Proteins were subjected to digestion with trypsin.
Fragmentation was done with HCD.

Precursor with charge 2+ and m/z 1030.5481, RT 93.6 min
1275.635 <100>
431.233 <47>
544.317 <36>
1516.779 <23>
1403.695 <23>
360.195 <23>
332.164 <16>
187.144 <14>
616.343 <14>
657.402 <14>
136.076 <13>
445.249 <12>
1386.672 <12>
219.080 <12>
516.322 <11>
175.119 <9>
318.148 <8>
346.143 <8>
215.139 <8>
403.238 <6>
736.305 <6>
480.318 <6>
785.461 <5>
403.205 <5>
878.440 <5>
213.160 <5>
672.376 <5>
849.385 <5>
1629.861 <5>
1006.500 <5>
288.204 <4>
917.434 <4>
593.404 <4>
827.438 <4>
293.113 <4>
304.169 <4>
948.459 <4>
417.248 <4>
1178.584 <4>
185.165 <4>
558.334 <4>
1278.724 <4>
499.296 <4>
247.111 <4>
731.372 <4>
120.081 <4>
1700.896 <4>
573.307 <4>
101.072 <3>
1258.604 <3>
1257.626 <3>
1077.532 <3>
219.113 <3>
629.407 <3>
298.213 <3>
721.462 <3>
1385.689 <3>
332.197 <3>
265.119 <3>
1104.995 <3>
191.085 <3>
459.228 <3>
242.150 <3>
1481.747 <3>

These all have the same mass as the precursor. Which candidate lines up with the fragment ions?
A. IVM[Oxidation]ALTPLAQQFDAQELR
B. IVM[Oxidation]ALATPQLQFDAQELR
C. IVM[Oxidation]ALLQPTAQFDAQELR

C; IVM[Oxidation]ALLQPTAQFDAQELR. Matched b and y ions per candidate: 14 for A, 14 for B and 20 for C.

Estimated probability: 0.99
Identified fragments: 101.072 -> imm. Q, 120.081 -> imm. F, 175.119 -> y1+, 185.165 -> a2+, 191.085 -> int. M[Oxidation]A-CO, 213.160 -> b2+, 219.080 -> int. M[Oxidation]A, 242.150 -> int. LQ, 247.111 -> int. VM[Oxidation], 288.204 -> y2+, 298.213 -> int. ALL, 318.148 -> int. VM[Oxidation]A, 332.164 -> int. M[Oxidation]AL, 360.195 -> b3+, 403.238 -> a4+, 417.248 -> y3+, 431.233 -> b4+, 445.249 -> int. M[Oxidation]ALL, 480.318 -> b5-CH4SO+, 516.322 -> a5+, 544.317 -> b5+, 593.404 -> b6-CH4SO+, 616.343 -> y5+, 629.407 -> a6+, 657.402 -> b6+, 721.462 -> b7-CH4SO+, 731.372 -> y6+, 785.461 -> b7+, 878.440 -> y7+, 1006.500 -> y8+, 1077.532 -> y9+, 1178.584 -> y10+, 1257.626 -> y11-H2O+, 1258.604 -> y11-NH3+, 1275.635 -> y11+, 1385.689 -> y12-H2O+, 1386.672 -> y12-NH3+, 1403.695 -> y12+, 1516.779 -> y13+, 1629.861 -> y14+, 1700.896 -> y15+
Likely interfering peptide: TLYEMELSQMQSHASDTSVVLSMDNNR, 3+, precursor 1029.47. Ions: 215.139 -> b2+, 403.205 -> y3+, 736.305 -> y6+, 849.385 -> y7+, 948.459 -> y8+